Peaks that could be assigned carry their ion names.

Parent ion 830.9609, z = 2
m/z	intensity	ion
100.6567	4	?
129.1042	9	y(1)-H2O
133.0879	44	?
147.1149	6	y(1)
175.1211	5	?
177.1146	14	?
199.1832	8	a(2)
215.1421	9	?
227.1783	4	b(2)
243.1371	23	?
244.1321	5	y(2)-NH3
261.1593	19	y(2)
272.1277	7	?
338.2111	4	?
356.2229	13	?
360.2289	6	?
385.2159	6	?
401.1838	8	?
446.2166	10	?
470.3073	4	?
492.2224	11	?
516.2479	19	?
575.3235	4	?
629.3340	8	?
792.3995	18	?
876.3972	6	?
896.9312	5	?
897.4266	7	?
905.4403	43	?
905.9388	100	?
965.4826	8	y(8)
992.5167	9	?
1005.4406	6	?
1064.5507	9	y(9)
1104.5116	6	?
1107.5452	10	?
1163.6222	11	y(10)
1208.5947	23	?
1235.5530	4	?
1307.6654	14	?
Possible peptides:
1) LLDGVVVTNDFNLNK (0.90)
Mods: none | Matched intensity: 15% | Precursor neutral mass: 1659.907 Da | Order taken from the database: D3-V5, T8-L13
Likely co-fragmented peptide: ELIVTDSIYLPEDR, charge 2, m/z 831.94; its peaks: y(1) 175.1211, b(2) 243.1371, b(3) 356.2229, y(4) 516.2479, y(5) 629.3340, y(6) 792.3995, y(8) 992.5167, y(9) 1107.5452, y(10) 1208.5947, y(11) 1307.6654

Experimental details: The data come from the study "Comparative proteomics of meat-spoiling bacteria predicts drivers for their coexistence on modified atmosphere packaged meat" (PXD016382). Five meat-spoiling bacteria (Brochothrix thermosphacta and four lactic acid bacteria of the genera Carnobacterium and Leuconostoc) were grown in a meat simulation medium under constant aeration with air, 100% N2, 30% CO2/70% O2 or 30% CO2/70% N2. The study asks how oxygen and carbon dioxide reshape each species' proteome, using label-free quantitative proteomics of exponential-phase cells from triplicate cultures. Conditions of this sample: material: bacterial cells; medium: meat simulation medium; time: exponential growth phase. Digestion was done with trypsin. The spectra come from Q Exactive HF-X, and fragmentation was by HCD.